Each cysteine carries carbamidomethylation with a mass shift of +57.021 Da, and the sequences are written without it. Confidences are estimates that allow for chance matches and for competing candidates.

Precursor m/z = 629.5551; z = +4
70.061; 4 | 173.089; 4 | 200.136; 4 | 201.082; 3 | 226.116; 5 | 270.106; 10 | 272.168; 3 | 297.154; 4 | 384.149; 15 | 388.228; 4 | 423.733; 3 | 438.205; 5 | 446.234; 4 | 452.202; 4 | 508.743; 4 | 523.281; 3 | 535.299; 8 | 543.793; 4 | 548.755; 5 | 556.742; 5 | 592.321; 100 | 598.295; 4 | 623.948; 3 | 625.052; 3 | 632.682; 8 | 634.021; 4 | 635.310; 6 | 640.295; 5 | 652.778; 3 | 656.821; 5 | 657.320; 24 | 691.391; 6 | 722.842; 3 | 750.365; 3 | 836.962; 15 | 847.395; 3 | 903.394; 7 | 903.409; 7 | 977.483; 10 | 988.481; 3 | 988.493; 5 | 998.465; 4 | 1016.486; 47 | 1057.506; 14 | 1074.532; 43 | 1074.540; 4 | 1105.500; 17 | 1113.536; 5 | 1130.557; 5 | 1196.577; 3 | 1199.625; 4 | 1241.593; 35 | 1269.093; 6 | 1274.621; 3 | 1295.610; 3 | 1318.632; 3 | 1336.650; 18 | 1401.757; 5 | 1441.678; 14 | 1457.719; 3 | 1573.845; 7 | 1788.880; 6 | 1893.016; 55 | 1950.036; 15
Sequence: GGSILRMIEAFVEPDNFRNGVR with a calcium ion in place of two protons (+37.947 Da) (unlocalised)
Match probability: 30%
Annotated peaks:
y9-NH3+	1057.506
b13+	1441.678
y8+	977.483
b12++	656.821
b11-H2O++	598.295
y9+	1074.540
b4-H2O+	297.154
b12-NH3+	1295.610
parent-H2O++++	625.052

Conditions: Species: Cuniculiplasma divulgatum. The sample: strain: S5 (JCM 30642T); material: cells; medium: modified DSMZ medium 88. Peptides were produced with trypsin as the protease.